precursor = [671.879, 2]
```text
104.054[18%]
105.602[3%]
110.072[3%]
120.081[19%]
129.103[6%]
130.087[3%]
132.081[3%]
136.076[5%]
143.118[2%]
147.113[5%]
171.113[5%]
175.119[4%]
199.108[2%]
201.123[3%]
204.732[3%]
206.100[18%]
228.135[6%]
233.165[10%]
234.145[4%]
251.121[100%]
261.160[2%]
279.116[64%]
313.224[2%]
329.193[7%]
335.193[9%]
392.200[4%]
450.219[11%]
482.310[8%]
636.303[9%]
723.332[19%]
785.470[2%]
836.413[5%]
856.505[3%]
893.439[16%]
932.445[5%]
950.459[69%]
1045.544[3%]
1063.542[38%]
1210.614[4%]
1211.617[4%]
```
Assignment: NSATLAW[Trp->Kynurenin]LPPLR - 30%
Marked peaks: 175.119 [y1] | 482.310 [y4] | 785.470 [y6] | 856.505 [y7]

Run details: Sample organism: Homo sapiens. Proteins were subjected to digestion with trypsin. Tandem mass spectra were obtained by HCD.